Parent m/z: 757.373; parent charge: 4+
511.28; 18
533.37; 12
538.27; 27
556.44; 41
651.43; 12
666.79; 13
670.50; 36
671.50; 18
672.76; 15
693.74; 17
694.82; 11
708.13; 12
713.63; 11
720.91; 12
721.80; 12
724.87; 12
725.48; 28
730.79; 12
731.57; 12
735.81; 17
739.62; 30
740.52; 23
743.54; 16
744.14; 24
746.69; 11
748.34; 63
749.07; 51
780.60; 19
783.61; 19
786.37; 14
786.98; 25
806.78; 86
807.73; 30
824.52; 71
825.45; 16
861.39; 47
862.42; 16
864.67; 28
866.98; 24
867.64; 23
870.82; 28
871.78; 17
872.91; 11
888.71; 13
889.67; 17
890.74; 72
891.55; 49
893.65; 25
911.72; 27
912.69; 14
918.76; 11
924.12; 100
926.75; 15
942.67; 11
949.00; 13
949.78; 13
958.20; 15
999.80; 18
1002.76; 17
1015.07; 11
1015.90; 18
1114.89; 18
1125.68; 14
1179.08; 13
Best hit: EKVAQLEAQC[+57.0215]QEPC[+57.0215]KDTVQIHDITGK with an M+1 precursor
Est. probability: 0.80
Could also be: -
Identified fragments: 533.37 y5, 556.44 b5, 670.50 y6, 671.50 y6 isotope, 708.13 b12(2+), 783.61 y7, 806.78 y14(2+), 824.52 y21(3+), 890.74 y23(3+), 893.65 y8-H2O, 911.72 y8, 912.69 y8 isotope, 958.20 b16(2+), 1015.07 y17(2+), 1114.89 y19(2+)

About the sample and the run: Material from Homo sapiens was analysed. Experimental condition: material: carotid atherosclerotic plaque tissue; clinical group: carotid atherosclerosis; method: SDS-PAGE in-gel tryptic digest, label-free LC-MS/MS; fraction: gel band 5. The proteins had been digested by trypsin. Precursor fragmentation: CID. Fragment masses are of low resolution, good to about 0.5 m/z.